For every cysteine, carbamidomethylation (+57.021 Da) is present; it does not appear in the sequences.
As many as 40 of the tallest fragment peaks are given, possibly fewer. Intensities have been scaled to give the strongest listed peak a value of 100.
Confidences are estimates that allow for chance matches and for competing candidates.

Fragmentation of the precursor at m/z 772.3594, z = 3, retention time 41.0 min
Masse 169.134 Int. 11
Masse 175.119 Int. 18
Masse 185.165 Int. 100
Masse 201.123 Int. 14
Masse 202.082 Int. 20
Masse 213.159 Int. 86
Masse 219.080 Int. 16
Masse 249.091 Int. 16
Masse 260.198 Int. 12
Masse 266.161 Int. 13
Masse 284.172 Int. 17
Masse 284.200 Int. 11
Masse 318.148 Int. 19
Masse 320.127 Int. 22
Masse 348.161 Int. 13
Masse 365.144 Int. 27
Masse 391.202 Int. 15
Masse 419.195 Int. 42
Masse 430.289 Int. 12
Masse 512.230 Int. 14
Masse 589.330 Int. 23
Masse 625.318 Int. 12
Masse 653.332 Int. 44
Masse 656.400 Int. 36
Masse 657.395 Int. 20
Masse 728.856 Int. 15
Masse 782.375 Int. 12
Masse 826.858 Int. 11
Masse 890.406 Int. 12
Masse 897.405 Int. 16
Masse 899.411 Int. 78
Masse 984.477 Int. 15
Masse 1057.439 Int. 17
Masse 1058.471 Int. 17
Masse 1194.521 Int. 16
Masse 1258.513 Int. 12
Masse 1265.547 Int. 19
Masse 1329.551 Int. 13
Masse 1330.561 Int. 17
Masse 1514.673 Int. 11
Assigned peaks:
201.123: b2
266.161: y2-H2O
284.172: y2
318.148: int(M[Oxidation]AV)
320.127: int(TM[Oxidation]A)
348.161: b3
391.202: a4
419.195: b4
728.856: y12^2
890.406: y15-H2O^2
899.411: y15^2
984.477: y17^2
1058.471: y9
Rank 1: VTM[Oxidation]AVPEDLREACSNENVHK (90%)
Modified residues: oxidation on M3 | Molecular formula: C94H155N29O35S2 | Calculated mass: 2314.0682 Da | Mass error: -5.1 ppm | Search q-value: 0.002 | Organism: Homo sapiens | Precursor neutral mass: 2314.056 Da | Residues whose order the peaks leave open: V1-T2, P6-D8, L9-E11, A12-V18, H19-K20

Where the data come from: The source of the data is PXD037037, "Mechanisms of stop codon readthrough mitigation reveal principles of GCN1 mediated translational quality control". Organisms in this study: Caenorhabditis elegans and Homo sapiens. Digestion was done with trypsin. Precursors were fragmented using HCD; instrument: Q Exactive HF.